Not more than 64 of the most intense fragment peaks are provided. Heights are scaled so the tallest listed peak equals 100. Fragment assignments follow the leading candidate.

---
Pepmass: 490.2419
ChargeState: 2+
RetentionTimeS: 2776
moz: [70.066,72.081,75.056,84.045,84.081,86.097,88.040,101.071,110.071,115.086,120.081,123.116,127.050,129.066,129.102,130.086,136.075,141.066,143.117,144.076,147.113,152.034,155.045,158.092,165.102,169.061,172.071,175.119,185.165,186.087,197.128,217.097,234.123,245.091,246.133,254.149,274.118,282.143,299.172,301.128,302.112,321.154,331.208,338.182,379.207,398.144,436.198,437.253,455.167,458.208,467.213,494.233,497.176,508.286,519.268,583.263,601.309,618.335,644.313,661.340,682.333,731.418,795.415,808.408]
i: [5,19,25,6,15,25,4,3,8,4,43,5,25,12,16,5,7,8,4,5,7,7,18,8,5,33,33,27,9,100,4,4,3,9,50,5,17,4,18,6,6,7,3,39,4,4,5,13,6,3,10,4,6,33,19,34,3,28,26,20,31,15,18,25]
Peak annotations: {"175.119": "y1 +R", "338.182": "y2 +Y", "437.253": "y3 +V", "508.286": "y4 +A", "661.340": "y5 +H[Oxidation]", "808.408": "y6 +F", "172.071": "b2 +GN", "158.092": "y1-NH3", "321.154": "y2-NH3", "246.133": "y4-NH3++", "644.313": "y5-NH3", "155.045": "b2-NH3", "301.128": "b3-H2O", "302.112": "b3-NH3", "455.167": "b4-NH3", "144.076": "a2", "72.081": "imm(V)", "110.071": "imm(H)", "120.081": "imm(F)", "136.075": "imm(Y)"}
Call: GNFH[Oxidation]AVYR
Posterior probability: 90%
Modified residues: oxidation on H4
Elemental formula: C44H62N14O12
Monoisotopic mass: 978.4672 Da
Bonds covered: 6 of 7
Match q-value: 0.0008
Species: Homo sapiens
Measured neutral mass: 978.469 Da

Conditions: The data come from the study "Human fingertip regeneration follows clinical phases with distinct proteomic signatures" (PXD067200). The sample analysed here came from Homo sapiens. Conditions of this sample: material: wound fluid; clinical group: fingertip amputation wound; treatment: silicone finger cap. The protein sample was treated with trypsin for digestion. The instrument in this experiment was Q Exactive HF.